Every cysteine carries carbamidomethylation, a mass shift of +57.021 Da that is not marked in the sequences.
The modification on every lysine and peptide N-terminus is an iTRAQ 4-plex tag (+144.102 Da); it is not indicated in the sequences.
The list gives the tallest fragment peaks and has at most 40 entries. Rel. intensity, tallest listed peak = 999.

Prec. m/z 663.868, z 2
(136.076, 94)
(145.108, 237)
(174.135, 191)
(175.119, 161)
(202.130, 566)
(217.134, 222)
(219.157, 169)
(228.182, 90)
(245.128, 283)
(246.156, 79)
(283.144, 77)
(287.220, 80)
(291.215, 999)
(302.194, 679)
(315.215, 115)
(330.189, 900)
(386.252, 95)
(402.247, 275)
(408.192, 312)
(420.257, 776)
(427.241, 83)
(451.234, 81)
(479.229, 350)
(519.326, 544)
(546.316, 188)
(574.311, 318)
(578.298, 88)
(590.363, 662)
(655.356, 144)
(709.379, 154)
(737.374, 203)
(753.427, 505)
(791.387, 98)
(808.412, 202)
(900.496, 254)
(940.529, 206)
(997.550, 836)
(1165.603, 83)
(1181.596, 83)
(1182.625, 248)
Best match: GQPFYAVEK
Confidence in the match: 0.99
Next best: nothing close
Modified residues: only the fixed ones | Elemental formula: C57[13C]6H95N13[15N]2O16 | Matched intensity: 87% | Cleavages seen: 8 of 8 | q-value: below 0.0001 | Protein: Lipoma-preferred partner homolog (Lpp, Q8BFW7) | Species: Mus musculus
Peak identities: 136.076 = immonium Y, 145.108 = whole tag, 174.135 = a1, 202.130 = b1, 217.134 = int PF-CO, 245.128 = int PF, 291.215 = y1, 302.194 = a2, 330.189 = b2, 402.247 = y2-H2O, 408.192 = int PFY, 420.257 = y2, 427.241 = b3, 479.229 = int PFYA, 519.326 = y3, 546.316 = a4, 574.311 = b4, 578.298 = int PFYAV, 590.363 = y4, 655.356 = prec-NH3^2, 709.379 = a5, 737.374 = b5, 753.427 = y5, 791.387 = b6-NH3, 808.412 = b6, 900.496 = y6, 997.550 = y7

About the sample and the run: The biological material was derived from Mus musculus. Conditions of this sample: material: sperm; itraq mix: Cmtm4 knockout and wild type. Digestion: trypsin. Recorded on Q Exactive.